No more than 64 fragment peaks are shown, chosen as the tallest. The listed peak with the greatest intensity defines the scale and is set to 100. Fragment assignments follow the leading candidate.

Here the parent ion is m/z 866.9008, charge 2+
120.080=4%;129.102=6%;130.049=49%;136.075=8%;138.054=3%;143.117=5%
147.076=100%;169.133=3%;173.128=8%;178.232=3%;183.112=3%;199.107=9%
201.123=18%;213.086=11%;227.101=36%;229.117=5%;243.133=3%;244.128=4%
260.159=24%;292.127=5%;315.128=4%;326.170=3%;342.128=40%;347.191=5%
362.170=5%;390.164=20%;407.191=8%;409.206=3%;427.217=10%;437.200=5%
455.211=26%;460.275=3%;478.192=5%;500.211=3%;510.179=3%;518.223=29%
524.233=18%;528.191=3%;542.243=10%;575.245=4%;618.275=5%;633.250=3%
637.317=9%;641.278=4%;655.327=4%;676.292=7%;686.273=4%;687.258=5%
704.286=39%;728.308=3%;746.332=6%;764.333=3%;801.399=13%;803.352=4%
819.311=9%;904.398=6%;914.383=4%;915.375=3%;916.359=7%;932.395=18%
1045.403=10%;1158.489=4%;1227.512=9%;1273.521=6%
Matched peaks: y1-NH3+ 130.049; imm(Y) 136.075; y1+ 147.076; PE-CO internal 199.107; a2+ 201.123; PD internal 213.086; PE internal 227.101; b2+ 229.117; y2-NH3+ 243.133; y2+ 260.159; YQ internal 292.127; QGE internal 315.128; b3+ 326.170; EPD internal 342.128; y3+ 347.191; PEY internal 390.164; a4+ 427.217; b4-H2O+ 437.200; b4+ 455.211; y4+ 460.275; EYQG internal 478.192; PEYQ internal 518.223; PDEIS internal 542.243; PEYQG internal 575.245; b5+ 618.275; PDEISI internal 655.327; PEYQGE internal 704.286; b6+ 746.332; y7+ 801.399; b7+ 803.352; a8+ 904.398; b8-H2O+ 914.383; b8-NH3+ 915.375; b8+ 932.395; b11+ 1273.521
Sequences that fit:
1. DLPEYQGEPDEISIQ 99%
Precursor mass error: +1.8 ppm | Intensity explained: 77% | Species: Homo sapiens | Neutral mass: 1731.787 Da | Order not fixed by the main ion series: D1-L2, P9-E11

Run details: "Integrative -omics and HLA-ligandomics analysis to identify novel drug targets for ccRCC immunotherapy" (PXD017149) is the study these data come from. The sample was prepared from Homo sapiens. Recorded for this sample: material: tumor tissue; clinical group: clear cell renal cell carcinoma; extract: HLA class II peptides (Tü39 and L243 immunoprecipitation). No protease was used to prepare these peptides. Acquired on LTQ Orbitrap with HCD.